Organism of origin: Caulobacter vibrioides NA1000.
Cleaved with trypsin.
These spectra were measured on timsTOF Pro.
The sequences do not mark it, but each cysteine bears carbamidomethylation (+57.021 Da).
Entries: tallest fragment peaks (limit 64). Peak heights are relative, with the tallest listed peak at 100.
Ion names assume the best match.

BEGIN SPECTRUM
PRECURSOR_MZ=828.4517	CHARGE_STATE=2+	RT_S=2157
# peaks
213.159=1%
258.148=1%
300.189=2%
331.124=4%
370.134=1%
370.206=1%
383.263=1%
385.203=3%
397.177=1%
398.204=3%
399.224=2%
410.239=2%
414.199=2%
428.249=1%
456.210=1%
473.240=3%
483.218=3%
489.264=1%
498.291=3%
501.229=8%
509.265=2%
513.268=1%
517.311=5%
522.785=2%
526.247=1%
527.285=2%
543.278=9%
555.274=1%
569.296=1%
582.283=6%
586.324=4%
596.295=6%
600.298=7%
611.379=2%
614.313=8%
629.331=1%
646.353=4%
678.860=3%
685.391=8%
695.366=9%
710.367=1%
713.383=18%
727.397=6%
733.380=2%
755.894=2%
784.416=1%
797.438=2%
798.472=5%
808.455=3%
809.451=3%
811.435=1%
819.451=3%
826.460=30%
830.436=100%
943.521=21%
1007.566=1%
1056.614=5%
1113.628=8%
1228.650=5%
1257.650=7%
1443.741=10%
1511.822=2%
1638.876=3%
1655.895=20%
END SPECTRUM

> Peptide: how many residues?
The peptide is 15 residues long.

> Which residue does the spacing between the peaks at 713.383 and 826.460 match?
The separation is 113.077, consistent with leucine or isoleucine (L/I) at residue mass 113.084.

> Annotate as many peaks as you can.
[(517.311, "y4"), (646.353, "y5 +E"), (733.380, "y6 +S"), (830.436, "y7 +P"), (943.521, "y8 +I"), (1056.614, "y9 +L"), (1113.628, "y10 +G"), (1228.650, "y11 +D"), (678.860, "y12(2+) +Q"), (1443.741, "y13 +S"), (213.159, "b2 +VI"), (300.189, "b3 +S"), (428.249, "b4 +Q"), (543.278, "b5 +D"), (600.298, "b6 +G"), (713.383, "b7 +L"), (826.460, "b8 +I"), (629.331, "y5-NH3"), (410.239, "b4-H2O"), (526.247, "b5-NH3"), (582.283, "b6-H2O"), (695.366, "b7-H2O"), (808.455, "b8-H2O"), (685.391, "a7"), (798.472, "a8"), (819.451, "prec-H2O(2+)"), (1655.895, "prec"), (331.124, "internal SQD"), (399.224, "internal DGLI"), (414.199, "internal QDGL"), (555.274, "internal PSEQL")]

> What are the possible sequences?
VISQDGLIPSEQLTR (0.99)

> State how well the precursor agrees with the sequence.
The error is -0.1 ppm, given a calculated m/z of 828.4518.

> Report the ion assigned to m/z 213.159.
The peak at m/z 213.159 is b2: the first 2 residues (VI), charge 1+.

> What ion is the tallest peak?
The ion observed at m/z 830.436 is y7. It represents the last 7 residues (PSEQLTR), charge 1+.

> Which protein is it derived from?
Polyphosphate kinase (ppk1, A0A0H3C7E3), residues 93 to 107.